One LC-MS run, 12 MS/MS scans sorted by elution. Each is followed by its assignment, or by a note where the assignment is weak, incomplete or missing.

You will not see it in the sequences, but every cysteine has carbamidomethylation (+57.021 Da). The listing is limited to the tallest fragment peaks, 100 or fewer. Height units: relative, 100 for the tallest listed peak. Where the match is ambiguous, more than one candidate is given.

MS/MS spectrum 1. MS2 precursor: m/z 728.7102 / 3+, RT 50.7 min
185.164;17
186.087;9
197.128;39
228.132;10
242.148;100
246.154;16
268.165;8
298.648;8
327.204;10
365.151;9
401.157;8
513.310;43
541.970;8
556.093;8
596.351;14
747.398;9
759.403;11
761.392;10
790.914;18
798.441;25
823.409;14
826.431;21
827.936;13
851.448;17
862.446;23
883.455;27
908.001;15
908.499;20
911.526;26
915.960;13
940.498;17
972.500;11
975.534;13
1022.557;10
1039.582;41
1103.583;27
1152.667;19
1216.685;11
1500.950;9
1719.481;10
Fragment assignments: b3 = 242.15 | y5 = 513.31 | y10-CH4SO = 1039.58 | y10 = 1103.58 | y9-CH4SO = 911.53 | y8-CH4SO = 798.44 | y8 = 862.45 | y11-CH4SO = 1152.67 | y2 = 246.15 | y6-CH4SO = 596.35 | y9 = 975.53 | int(VLN) = 327.20 | y7 = 761.39 | int(PAV) = 268.17
Top candidate: AAVLNASM[Oxidation]GHIQITTM[Oxidation]PAVAR
Probability: 0.90
Runners-up: nothing close
Mods: oxidation on M8 and oxidation on M16
Molecular formula: C92H158N28O29S2
Share of listed intensity explained: 51%
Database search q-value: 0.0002
From protein: GYD family protein (NITMOv2_0430, A0A0K2G7B1)
Species: Nitrospira moscoviensis
Observed mass: 2183.109 Da
Residues whose order the peaks leave open: A1-V3, L4-I11, T15-M16, P17-V19, A20-R21

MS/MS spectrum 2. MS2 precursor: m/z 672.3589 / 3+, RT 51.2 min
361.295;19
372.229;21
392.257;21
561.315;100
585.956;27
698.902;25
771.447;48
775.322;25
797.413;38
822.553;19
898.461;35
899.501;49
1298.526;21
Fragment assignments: b5 = 561.32 | b8 = 899.50 | b7 = 771.45 | y7 = 797.41 | y8 = 898.46
Top candidate: RFVTGPLQFATPEHTSVK
Probability: 0.90
Runners-up: nothing close
Mods: none
Molecular formula: C92H143N25O26
Share of listed intensity explained: 60%
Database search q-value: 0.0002
From protein: DUF5666 domain-containing protein (NITMOv2_4586, A0A0K2GJD1)
Species: Nitrospira moscoviensis
Observed mass: 2014.055 Da
Residues whose order the peaks leave open: R1-G5, P6-L7, F9-A10, P12-K18

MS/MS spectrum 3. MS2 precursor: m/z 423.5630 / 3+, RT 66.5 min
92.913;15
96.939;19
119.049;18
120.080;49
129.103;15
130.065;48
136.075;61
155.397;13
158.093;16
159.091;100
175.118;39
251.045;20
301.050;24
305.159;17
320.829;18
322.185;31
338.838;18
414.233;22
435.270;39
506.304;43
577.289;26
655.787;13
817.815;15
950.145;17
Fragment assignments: immonium W = 159.09 | immonium Y = 136.08 | immonium F = 120.08 | y4 = 506.30 | y3 = 435.27 | y1 = 175.12 | y2 = 322.19 | b5 = 577.29 | b4 = 414.23 | y2-NH3 = 305.16 | y1-NH3 = 158.09
Top candidate: KGEVYWALFR
Probability: 0.99
Runners-up: nothing close
Mods: none
Molecular formula: C62H89N15O14
Share of listed intensity explained: 64%
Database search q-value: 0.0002
From protein: Putative Peptidase M22 (NITMOv2_1467, A0A0K2GAI9)
Species: Nitrospira moscoviensis
Observed mass: 1267.667 Da
Residues whose order the peaks leave open: K1-V4

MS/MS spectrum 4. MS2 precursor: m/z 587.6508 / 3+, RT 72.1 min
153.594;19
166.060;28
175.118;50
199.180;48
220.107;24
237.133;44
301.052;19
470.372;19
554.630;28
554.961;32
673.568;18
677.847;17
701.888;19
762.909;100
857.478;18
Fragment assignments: y13++ = 762.91 | y1 = 175.12 | b2 = 237.13 | y14+++ 13C = 554.96 | y14+++ = 554.63 | y11++ = 677.85
Top candidate: VHGIASALELFYERR
Probability: 0.60
Runners-up: nothing close
Observed mass: 1759.931 Da

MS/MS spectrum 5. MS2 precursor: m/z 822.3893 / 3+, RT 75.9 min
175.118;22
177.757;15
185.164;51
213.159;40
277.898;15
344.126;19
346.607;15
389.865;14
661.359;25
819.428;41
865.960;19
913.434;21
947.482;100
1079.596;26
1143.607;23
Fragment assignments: y10 = 947.48 | y8 = 819.43 | y6 = 661.36 | y12-H2O = 1143.61 | y1 = 175.12
Top candidate: VCHSATVTGMMETLGASAATNSIR
Probability: 0.60
Runners-up: nothing close
Observed mass: 2464.146 Da

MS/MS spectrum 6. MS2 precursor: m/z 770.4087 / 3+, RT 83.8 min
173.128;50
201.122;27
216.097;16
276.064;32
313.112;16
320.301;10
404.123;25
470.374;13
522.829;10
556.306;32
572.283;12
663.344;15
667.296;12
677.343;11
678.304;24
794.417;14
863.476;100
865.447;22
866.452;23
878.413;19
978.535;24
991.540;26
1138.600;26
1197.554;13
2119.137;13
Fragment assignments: a2 = 173.13 | y6 = 556.31 | b2 = 201.12 | y10 = 978.54 | y9 13C = 866.45 | y9 = 865.45 | int(SAG) = 216.10 | y8 = 794.42 | y13++ = 677.34
Top candidate: SLNTNVITLM[Oxidation]DLLATHPSAGPK
Probability: 0.90
Runners-up: nothing close
Mods: oxidation on M10
Molecular formula: C100H169N27O33S
Share of listed intensity explained: 38%
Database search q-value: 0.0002
From protein: Uncharacterized protein (NITMOv2_4428, A0A0K2GIL4)
Species: Nitrospira moscoviensis
Observed mass: 2308.204 Da
Residues whose order the peaks leave open: S1-L2, N3-L9, M10-L12, T15-H16, P17-K22
Further peaks fit a co-eluting peptide: DCQFQPFMTIVR, charge 2, m/z 771.36; its peaks: b2 = 276.06 | b3 = 404.12 | y7 = 863.48 | y8 = 991.54 | y9 = 1138.60

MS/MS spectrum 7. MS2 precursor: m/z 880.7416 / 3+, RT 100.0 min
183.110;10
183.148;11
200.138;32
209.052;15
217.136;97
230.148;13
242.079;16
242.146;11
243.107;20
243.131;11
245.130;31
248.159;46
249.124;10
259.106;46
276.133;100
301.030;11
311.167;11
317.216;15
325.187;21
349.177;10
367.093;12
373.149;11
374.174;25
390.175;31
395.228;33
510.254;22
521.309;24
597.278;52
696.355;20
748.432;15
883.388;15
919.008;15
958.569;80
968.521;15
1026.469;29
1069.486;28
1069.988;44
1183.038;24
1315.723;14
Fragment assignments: b2 = 276.13 | y5 = 597.28 | b2-NH3 = 259.11 | y2 = 248.16 | y18++ 13C = 1069.99 | y3 = 395.23 | b3 = 390.18 | y18++ = 1069.49 | y20++ = 1183.04 | y4 = 510.25 | y6 = 696.36 | int(QN) = 243.11 | y14++ = 883.39 | y2-H2O = 230.15 | b3-NH3 = 373.15 | int(FT) = 249.12
Top candidate: FQNLSGIDFDRWGNMYVSDFTK
Probability: 0.90
Runners-up: nothing close
Mods: none
Molecular formula: C120H170N30O36S
Share of listed intensity explained: 49%
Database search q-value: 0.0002
From protein: SMP-30/Gluconolactonase/LRE-like region domain-containing protein (NITMOv2_0667, A0A0K2G820)
Species: Nitrospira moscoviensis
Observed mass: 2639.203 Da
Residues whose order the peaks leave open: F1-Q2, S5-D8, F9-Y16, T21-K22
Further peaks fit a co-eluting peptide: MLEAADGLPINLGFLGK, charge 2, m/z 879.97; its peaks: b2 = 245.13 | y3 = 317.22 | b3 = 374.17 | y7 = 748.43 | y9 = 958.57

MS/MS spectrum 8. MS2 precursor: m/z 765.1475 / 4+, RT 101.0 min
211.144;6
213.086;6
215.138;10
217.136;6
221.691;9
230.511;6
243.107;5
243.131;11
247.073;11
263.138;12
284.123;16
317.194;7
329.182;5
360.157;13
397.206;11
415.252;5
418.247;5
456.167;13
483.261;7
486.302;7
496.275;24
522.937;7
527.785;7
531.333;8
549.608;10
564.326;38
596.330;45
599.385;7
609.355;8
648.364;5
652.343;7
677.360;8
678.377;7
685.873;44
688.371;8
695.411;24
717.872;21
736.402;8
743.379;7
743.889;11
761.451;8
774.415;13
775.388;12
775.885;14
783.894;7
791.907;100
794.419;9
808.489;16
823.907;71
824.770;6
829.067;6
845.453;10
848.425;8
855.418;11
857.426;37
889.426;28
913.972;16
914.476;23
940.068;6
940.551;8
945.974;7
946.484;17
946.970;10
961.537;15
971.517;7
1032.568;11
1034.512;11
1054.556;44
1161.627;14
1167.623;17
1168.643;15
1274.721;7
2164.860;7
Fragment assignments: y14-CH4SO++ = 791.91 | y14++ = 823.91 | b6 = 596.33 | y12-CH4SO++ = 685.87 | b10 = 1054.56 | y15-CH4SO++ = 857.43 | y15++ = 889.43 | int(PADLV) = 496.28 | b7 = 695.41 | y16-CH4SO++ 13C = 914.48 | y12++ = 717.87 | b11 = 1167.62 | b8 = 808.49 | int(PAD) = 284.12 | y16-CH4SO++ = 913.97 | y13++ 13C = 775.89 | int(PDQD) = 456.17 | int(IMD) = 360.16 | y13++ = 775.39 | int(PADL) = 397.21 | y14+++ = 549.61 | int(PADLVI) = 609.36 | y13-CH4SO++ = 743.38 | b7-NH3 = 678.38 | b5 = 483.26 | y16++ = 945.97 | b10++ = 527.79
Top candidate: AKPADLVIMDILMPDQDGLESIM[Oxidation]TLRR
Probability: 0.90
Runners-up: nothing close
Mods: oxidation on M23
Molecular formula: C131H225N35O42S3
Share of listed intensity explained: 60%
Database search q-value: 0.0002
From protein: Signal transduction response regulator, receiver domain (NITMOv2_0172, A0A0K2G7M4)
Species: Nitrospira moscoviensis
Observed mass: 3056.561 Da
Residues whose order the peaks leave open: A1-D5, M9-D10, Q16-R27

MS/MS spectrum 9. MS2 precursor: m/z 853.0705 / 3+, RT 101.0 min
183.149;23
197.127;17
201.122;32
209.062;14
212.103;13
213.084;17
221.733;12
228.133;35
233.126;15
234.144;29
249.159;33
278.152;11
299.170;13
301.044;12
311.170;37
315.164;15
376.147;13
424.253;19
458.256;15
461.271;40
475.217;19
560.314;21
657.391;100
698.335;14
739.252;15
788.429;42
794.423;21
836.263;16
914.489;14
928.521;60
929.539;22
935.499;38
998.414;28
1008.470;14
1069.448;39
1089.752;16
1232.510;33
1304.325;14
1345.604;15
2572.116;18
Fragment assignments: y6 = 657.39 | y7 = 788.43 | y4 = 461.27 | b10 = 1069.45 | y8 = 935.50 | int(PVN) = 311.17 | int(LN) = 228.13 | a2 = 249.16 | b11 = 1232.51 | int(LS) = 201.12 | y2 = 234.14 | b9 = 998.41 | int(PVNL) = 424.25 | int(DP) = 213.08 | int(PV) = 197.13 | b12 = 1345.60 | int(NLS) = 315.16
Top candidate: YLDDPDHAAAYLNYFMPVNLSK
Probability: 0.90
Runners-up: nothing close
Mods: none
Molecular formula: C118H169N27O35S
Share of listed intensity explained: 58%
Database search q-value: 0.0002
From protein: Methyltransferase domain-containing protein (NITMOv2_0684, A0A0K2G861)
Species: Nitrospira moscoviensis
Observed mass: 2556.190 Da
Residues whose order the peaks leave open: Y1-A9, N13-Y14, P17-V18, N19-L20, S21-K22

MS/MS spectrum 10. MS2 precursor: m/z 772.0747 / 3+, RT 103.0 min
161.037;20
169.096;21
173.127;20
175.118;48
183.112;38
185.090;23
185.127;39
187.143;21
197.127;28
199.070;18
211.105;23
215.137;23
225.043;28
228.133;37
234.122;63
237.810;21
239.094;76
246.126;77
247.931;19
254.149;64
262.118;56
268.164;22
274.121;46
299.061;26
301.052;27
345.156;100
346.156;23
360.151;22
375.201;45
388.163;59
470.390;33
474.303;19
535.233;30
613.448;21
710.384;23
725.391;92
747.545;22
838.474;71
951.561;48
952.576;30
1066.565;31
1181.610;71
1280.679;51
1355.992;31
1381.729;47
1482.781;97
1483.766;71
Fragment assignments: b3 = 345.16 | y13 = 1482.78 | y6 = 725.39 | y7 = 838.47 | y10 = 1181.61 | int(CLN) = 388.16 | y11 = 1280.68 | y8 = 951.56 | y12 = 1381.73 | int(LNF) = 375.20 | b2 = 185.13 | int(CLNF) = 535.23
Top candidate: ALCLNFITTVDDILGTTYRK
Probability: 0.90
Runners-up: nothing close
Mods: only the fixed ones
Molecular formula: C103H168N26O32S
Share of listed intensity explained: 39%
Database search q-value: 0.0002
From protein: Putative Tn7-like transposition protein C (NITMOv2_0118, A0A0K2G6J0)
Species: Nitrospira moscoviensis
Observed mass: 2313.202 Da
Residues whose order the peaks leave open: A1-L2, L4-I7, G15-K20

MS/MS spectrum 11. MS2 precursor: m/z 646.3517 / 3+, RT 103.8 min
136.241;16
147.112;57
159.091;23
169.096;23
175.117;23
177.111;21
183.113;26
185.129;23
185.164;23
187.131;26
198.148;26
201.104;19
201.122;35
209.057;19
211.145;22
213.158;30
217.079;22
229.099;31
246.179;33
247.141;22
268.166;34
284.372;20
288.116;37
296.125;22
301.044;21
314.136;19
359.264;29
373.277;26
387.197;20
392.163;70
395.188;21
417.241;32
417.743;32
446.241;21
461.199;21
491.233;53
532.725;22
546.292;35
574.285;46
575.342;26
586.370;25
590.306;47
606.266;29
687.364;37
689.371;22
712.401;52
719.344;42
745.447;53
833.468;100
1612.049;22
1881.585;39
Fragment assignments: y1 = 147.11 | y7 = 745.45 | b7 = 712.40 | y2 = 246.18 | y3 = 359.26 | y5 = 575.34
Top candidate: SPFLGPLFEGFVASEIVK
Probability: 0.90
Runners-up: nothing close
Mods: none
Molecular formula: C94H141N19O25
Share of listed intensity explained: 16%
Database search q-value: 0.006
From protein: ATPase (AAA+ superfamily) (NITMOv2_3901, A0A0K2GH46)
Species: Nitrospira moscoviensis
Observed mass: 1936.033 Da
Residues whose order the peaks leave open: S1-L7, F8-F11, V12-A13, S14-E15

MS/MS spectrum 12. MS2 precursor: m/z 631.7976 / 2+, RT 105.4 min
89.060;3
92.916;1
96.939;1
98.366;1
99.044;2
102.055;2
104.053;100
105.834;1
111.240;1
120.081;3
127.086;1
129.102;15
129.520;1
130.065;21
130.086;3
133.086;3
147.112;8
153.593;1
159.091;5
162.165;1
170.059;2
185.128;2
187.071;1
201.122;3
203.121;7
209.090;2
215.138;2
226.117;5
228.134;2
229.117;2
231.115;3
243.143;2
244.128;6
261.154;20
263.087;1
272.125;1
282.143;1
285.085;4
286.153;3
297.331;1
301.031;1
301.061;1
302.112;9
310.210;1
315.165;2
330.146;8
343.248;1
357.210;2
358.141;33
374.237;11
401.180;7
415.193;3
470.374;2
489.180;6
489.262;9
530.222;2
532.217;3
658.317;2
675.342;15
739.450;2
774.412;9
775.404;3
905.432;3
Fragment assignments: immonium M = 104.05 | y1-H2O = 129.10 | y1 = 147.11 | a2 = 201.12 | y1-NH3 = 130.09 | y8 = 905.43 | a1 = 102.06 | b2 = 229.12
Top candidate: EVEQAM[Oxidation]SDLPK
Probability: 0.90
Runners-up: nothing close
Mods: oxidation on M6
Molecular formula: C52H87N13O21S
Share of listed intensity explained: 36%
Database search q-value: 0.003
From protein: General secretion pathway protein C (NITMOv2_2104, A0A0K2GC34)
Species: Nitrospira moscoviensis
Observed mass: 1261.581 Da
Residues whose order the peaks leave open: E1-V2, Q4-P10

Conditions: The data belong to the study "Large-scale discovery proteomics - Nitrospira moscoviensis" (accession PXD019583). The biological source of the sample is Nitrospira moscoviensis. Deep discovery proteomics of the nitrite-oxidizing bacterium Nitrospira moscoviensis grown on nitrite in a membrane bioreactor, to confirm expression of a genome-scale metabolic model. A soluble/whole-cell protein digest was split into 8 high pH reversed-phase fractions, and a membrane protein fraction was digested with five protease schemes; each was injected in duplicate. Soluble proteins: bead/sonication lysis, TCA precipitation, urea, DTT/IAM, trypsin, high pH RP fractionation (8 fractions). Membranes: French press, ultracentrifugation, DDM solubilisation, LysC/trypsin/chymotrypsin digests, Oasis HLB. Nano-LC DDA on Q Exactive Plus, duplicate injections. Recorded for this sample: run type: fraction series; strain: M-1; genome: NZ_CP011801.1; material: cells; medium: NOB mineral salts medium with nitrite; setting: membrane bioreactor, steady state; extract: soluble protein fraction, high pH reversed-phase fractionated; fraction: high pH fraction 7. Enzyme: trypsin.